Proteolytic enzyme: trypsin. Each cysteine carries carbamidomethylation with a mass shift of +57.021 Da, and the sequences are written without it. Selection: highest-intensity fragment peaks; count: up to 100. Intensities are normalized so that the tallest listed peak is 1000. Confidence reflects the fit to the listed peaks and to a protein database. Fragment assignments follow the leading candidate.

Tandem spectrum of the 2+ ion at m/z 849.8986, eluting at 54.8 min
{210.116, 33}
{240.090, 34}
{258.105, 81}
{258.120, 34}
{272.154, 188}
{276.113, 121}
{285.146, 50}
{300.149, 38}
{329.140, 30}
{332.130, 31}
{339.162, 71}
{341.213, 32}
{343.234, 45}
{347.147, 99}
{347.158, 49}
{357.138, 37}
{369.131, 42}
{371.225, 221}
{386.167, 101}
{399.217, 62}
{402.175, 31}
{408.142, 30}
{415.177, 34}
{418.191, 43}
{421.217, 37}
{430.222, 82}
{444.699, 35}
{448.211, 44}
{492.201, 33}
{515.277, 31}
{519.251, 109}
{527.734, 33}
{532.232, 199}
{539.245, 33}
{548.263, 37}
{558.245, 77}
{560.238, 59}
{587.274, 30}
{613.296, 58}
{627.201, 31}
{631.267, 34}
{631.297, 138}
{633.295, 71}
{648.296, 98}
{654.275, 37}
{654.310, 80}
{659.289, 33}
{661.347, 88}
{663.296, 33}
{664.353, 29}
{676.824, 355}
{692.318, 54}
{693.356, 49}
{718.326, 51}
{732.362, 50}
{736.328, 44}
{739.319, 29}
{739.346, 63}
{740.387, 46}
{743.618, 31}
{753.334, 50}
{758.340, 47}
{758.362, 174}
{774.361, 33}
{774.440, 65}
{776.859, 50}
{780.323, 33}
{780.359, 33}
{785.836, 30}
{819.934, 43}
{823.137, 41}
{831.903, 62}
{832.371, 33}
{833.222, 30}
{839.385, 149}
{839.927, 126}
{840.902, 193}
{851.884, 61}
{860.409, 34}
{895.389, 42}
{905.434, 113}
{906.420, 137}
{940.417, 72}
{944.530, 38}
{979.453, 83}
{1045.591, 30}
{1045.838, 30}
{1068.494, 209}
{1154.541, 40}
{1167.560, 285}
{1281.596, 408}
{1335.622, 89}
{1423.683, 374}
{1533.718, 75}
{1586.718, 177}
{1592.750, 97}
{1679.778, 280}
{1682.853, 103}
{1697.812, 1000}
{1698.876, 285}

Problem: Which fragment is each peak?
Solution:
- 276.113: y3
- 347.158: y4
- 418.191: y5
- 532.232: y6
- 631.297: y7
- 272.154: b3
- 371.225: b4
- 515.277: b6
- 758.362: b8
- 905.434: b9
- 1068.494: b10
- 1167.560: b11
- 1281.596: b12
- 1423.683: b14
- 258.105: y3-H2O
- 329.140: y4-H2O
- 613.296: y7-H2O
- 1335.622: b13-NH3
- 343.234: a4
- 840.902: prec-H2O²⁺
- 386.167: int(NAAE)
- 539.245: int(EFYV)

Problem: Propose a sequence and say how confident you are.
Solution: TVAVSGNEFYVNAAEGA
Assignment confidence: near certain, 99%

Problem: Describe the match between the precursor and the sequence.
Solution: We calculate m/z 849.9021, so the error is -4.1 ppm.

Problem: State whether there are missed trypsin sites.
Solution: None present.

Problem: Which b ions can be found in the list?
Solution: b3, b4, b6, b8, b9, b10, b11, b12 and b14.